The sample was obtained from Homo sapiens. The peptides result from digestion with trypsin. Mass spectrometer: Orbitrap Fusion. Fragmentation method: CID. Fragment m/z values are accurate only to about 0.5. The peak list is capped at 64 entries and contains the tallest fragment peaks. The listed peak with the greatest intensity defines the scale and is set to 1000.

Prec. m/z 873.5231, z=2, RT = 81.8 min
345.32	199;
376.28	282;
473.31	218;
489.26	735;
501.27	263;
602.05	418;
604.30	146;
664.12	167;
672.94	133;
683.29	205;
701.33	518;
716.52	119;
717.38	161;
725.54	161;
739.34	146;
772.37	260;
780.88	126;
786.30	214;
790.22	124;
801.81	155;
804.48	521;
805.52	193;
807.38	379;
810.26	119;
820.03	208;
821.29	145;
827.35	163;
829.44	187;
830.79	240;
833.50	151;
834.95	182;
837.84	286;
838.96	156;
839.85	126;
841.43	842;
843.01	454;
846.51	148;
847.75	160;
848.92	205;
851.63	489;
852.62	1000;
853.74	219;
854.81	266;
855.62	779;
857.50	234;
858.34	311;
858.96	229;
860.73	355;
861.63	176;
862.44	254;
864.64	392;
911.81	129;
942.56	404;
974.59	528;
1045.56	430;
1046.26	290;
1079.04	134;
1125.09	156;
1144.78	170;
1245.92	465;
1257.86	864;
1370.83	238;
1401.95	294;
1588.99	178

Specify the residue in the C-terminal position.
K, that is, lysine.

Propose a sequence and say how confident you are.
[+229.1629]-DGVTVAK[+42.0106]SIDLK[+229.1629] [99%]

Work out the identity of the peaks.
- 376.28: y1 +K[+229.1629]
- 489.26: y2 +L
- 604.30: y3 +D
- 717.38: y4 +I
- 804.48: y5 +S
- 974.59: y6 +K[+42.0106]
- 1045.56: y7 +A
- 1144.78: y8 +V
- 1245.92: y9 +T
- 672.94: y10^2 +V
- 1401.95: y11 +G
- 345.32: b1 +[+229.1629]-D
- 501.27: b3 +GV
- 602.05: b4 +T
- 701.33: b5 +V
- 772.37: b6 +A
- 942.56: b7 +K[+42.0106]
- 1257.86: b10 +SID
- 1370.83: b11 +L
- 683.29: b5-18
- 473.31: a3
- 864.64: p-18^2
- 805.52: y5 13C

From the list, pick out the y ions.
y1, y2, y3, y4, y5, y6, y7, y8, y9, y10 and y11.

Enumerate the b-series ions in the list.
b1, b3, b4, b5, b6, b7, b10 and b11.

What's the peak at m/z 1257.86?
m/z 1257.86 is labelled b10, which refers to the first 10 residues (DGVTVAKSID), charge 1+.